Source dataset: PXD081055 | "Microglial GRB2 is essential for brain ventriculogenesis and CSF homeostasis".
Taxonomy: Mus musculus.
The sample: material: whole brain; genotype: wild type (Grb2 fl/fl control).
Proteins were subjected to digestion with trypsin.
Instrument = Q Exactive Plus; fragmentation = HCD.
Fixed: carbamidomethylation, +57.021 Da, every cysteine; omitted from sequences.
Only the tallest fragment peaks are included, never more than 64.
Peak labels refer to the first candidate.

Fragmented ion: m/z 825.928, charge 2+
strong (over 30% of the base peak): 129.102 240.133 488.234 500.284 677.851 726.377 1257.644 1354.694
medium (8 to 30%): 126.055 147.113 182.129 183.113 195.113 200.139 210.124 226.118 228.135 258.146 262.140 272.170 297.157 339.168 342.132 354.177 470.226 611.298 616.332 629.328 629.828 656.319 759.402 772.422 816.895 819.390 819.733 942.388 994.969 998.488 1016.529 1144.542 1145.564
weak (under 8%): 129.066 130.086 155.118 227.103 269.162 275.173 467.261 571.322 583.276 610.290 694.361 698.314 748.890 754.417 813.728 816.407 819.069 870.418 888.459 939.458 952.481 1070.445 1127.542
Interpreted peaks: y1+ 147.113, y2+ 275.173, y4+ 500.284, y5+ 571.322, y7+ 759.402, y10+ 1016.529, y13+ 1257.644, y13++ 629.328, y14+ 1354.694, y14++ 677.851, y15++ 726.377, b2+ 129.066, b4+ 297.157, y1-H2O+ 129.102, y1-NH3+ 130.086, y2-NH3+ 258.146, a4+ 269.162, internal GAP 226.118, internal PPSG 339.168, internal PQQ 354.177, y13++ 13C 629.828
Plausible peptides:
- AGAPPPSGSAVSTAPQQK (0.99)
Modifications: none
Intensity explained: 51%
Backbone bonds with an ion: 10 of 17
Protein: SRSF protein kinase 2 (Srpk2, O54781)
Taxon: Mus musculus
Order not fixed by the main ion series: A1-G2, P6-G8, S9-V11, S12-T13, P15-Q16